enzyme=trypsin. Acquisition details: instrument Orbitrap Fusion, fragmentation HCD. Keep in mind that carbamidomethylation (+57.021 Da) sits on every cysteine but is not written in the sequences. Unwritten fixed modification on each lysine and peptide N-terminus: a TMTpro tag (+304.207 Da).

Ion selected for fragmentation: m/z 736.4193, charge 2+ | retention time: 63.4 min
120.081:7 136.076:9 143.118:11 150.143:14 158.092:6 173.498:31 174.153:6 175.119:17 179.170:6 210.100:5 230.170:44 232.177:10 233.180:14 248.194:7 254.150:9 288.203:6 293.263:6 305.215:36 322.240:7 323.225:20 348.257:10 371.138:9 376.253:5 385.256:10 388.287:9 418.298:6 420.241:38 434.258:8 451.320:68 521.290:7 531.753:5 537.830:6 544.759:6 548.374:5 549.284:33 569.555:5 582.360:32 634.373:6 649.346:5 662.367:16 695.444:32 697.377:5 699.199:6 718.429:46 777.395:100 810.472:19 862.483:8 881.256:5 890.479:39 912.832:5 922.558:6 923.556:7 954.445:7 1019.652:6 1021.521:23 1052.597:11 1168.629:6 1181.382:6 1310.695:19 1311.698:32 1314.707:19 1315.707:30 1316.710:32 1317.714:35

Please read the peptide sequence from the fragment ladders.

Precursor (2+) at m/z 736.4193: neutral mass 1470.824 Da.

y series, C-terminal end first, starting from the mass of water plus a proton (19.018):
y1 451.320: +432.302 = K(+304.21)
y2 582.360: +131.040 = M
y3 695.444: +113.084 = L/I
y4 810.472: +115.028 = D
y5 923.556: +113.084 = L/I
y6 1052.597: +129.041 = E
Step from the last y ion to MH+: 419.23 = D with the terminal +304.21

b ladder, starting at 1.007 for a proton, read from the N-terminus:
b1 420.241: +419.234 = D with the terminal +304.21
b2 549.284: +129.043 = E
b3 662.367: +113.083 = L/I
b4 777.395: +115.028 = D
b5 890.479: +113.084 = L/I
b6 1021.521: +131.042 = M
From the last b ion to the whole peptide (MH+, less water): 432.30 = K(+304.21)

Assigned peptide DELDIMK, theoretical mass 1470.825 Da. The steps do not tell L from I, so the letters chosen there are not shown by the ladders.

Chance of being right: 99%
Ion assignments: intact tag (305.22) | b1 (420.24) | y1 (451.32) | a2 (521.29) | b2 (549.28) | y2 (582.36) | a3 (634.37) | b3 (662.37) | y3 (695.44) | b4 (777.40) | y4 (810.47) | a5 (862.48) | b5 (890.48) | y5 (923.56) | b6 (1021.52) | y6 (1052.60)